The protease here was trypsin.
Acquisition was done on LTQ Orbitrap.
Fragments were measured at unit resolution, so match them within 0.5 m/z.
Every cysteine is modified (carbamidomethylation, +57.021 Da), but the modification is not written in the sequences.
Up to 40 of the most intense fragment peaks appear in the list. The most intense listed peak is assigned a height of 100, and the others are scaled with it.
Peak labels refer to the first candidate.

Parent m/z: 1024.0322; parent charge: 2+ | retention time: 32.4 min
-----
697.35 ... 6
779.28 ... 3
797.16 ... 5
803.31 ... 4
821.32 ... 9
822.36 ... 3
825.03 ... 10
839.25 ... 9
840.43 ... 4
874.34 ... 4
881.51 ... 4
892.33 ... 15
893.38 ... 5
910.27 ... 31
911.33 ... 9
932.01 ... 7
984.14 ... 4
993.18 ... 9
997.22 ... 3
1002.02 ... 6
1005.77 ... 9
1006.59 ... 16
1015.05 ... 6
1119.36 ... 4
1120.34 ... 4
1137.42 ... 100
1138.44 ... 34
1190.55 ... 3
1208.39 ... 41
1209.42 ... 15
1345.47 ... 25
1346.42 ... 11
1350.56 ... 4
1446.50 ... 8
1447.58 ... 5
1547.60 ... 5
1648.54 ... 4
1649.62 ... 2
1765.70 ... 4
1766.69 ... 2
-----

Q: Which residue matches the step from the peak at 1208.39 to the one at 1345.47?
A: Peak-to-peak difference 137.08; matches histidine (H), residue mass 137.06.

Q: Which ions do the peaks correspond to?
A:
mz,ion
697.35,y6
1137.42,y10
1208.39,y11
1345.47,y12
1446.50,y13
1547.60,y14
1648.54,y15
825.03,y15++
932.01,y17++
839.25,b8
910.27,b9
1350.56,b13
1765.70,b17
1119.36,y10-H2O
1190.55,y11-H2O
821.32,b8-H2O
892.33,b9-H2O
1015.05,precursor-H2O++
822.36,b8-H2O 13C
840.43,b8 13C
893.38,b9-H2O 13C
911.33,b9 13C
1138.44,y10 13C
1209.42,y11 13C
1346.42,y12 13C
1447.58,y13 13C
1649.62,y15 13C
1766.69,b17 13C

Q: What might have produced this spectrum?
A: {"IATITTTHAPSQQGTQETR(+6.02)": "high, 99%"}

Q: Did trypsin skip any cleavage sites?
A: Zero.